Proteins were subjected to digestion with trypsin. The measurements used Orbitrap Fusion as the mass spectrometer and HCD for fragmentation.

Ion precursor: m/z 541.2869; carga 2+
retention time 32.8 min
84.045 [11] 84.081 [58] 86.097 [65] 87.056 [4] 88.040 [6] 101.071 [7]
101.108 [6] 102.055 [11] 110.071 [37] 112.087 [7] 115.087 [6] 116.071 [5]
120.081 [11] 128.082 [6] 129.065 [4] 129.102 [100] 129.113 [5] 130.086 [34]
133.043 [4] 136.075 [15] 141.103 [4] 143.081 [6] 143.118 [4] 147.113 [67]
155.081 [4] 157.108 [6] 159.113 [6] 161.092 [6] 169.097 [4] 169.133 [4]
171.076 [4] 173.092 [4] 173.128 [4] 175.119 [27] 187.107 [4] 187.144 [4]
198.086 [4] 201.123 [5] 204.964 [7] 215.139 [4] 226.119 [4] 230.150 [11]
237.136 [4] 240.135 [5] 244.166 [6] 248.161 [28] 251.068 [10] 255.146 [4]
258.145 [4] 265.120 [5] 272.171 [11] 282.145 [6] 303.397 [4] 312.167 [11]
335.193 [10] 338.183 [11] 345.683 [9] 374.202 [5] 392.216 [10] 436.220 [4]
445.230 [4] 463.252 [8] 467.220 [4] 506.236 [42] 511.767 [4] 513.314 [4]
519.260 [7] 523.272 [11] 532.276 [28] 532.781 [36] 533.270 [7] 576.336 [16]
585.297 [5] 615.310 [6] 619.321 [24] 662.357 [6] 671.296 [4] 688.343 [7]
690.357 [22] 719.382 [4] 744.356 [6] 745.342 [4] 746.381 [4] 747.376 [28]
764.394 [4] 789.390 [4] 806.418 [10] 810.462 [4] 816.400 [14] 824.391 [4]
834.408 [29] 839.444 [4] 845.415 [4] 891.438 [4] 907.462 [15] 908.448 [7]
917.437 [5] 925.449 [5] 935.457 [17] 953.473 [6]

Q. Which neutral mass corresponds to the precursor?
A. (m/z − 1.00728) × 2 = 1080.559 Da.

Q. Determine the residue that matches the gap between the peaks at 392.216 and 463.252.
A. Measured gap 71.036 versus residue mass 71.037: a match to alanine (A).

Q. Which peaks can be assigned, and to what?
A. y1 +K at 147.113, y2 +T at 248.161, y3 +S at 335.193, y4 +G at 392.216, y5 +A at 463.252, y6 +I at 576.336, b4 at 506.236, b5 +I at 619.321, b6 +A at 690.357, b6(2+) at 345.683, b7 +G at 747.376, b8 +S at 834.408, b9 +T at 935.457, y1-18 at 129.102, y1-17 at 130.086, y2-18 at 230.150, y4-18 at 374.202, y9-18 at 907.462, y9-17 at 908.448, b8-18 at 816.400, b9-18 at 917.437, a1 at 129.113, a7 at 719.382, a8 at 806.418, prec-18(2+) at 532.276, int(AG-28) at 101.071, int(AG) at 129.065, immonium K-17 at 84.081, immonium L/I at 86.097, immonium D at 88.040, immonium K at 101.108, immonium R-17 at 112.087, immonium Y at 136.075, prec-18(2+) 13C at 532.781

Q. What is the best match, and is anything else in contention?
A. RAYDIAGSTK
Estimated confidence: 99%

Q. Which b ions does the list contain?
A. b4, b5, b6, b7, b8 and b9.